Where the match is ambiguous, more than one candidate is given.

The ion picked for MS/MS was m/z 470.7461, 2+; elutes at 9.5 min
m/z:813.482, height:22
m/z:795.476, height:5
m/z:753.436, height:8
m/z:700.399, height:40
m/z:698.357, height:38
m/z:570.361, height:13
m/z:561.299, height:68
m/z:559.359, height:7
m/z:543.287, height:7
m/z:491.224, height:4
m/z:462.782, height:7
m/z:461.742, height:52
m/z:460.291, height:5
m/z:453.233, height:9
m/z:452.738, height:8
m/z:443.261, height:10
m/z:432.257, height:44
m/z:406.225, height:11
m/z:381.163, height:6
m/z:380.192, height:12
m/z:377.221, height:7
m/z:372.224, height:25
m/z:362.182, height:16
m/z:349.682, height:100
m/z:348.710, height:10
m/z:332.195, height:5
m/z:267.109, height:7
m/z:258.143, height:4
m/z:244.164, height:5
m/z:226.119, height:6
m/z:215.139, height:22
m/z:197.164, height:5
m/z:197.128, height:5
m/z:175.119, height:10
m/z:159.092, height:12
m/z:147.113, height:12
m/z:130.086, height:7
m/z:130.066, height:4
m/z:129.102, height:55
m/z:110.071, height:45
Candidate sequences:
1. EIHEGSLR	confident
Mods: none
Elemental formula: C39H65N13O14
Calculated mass: 939.4774 Da
Share of listed intensity explained: 59%
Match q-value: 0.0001
Taxon: Akkermansia muciniphila
Peaks accounted for:
175.119: y1
432.257: y4
561.299: y5
698.357: y6
349.682: y6²⁺
406.225: y7²⁺
380.192: b3
543.287: y5-H2O
362.182: b3-H2O
491.224: b4-H2O
215.139: a2
461.742: prec-H2O²⁺
258.143: internal GSL
267.109: internal HE
110.071: imm. H
Likely also present: KLSGIAPQK (2+, m/z 471.29): y1 147.113, y3 372.224, y4 443.261, b6 570.361, y7 700.399, b8 795.476, y8 813.482

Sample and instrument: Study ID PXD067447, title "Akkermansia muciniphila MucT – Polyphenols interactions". The biological source of the sample is Akkermansia muciniphila ATCC BAA-835. Sample conditions: strain: MucT (ATCC BAA-835); material: cells; medium: basal medium; treatment: vehicle control; time: 21 h. Digestion of the proteins employed trypsin. Fragmentation was carried out by HCD, with Orbitrap Exploris 480 as the instrument.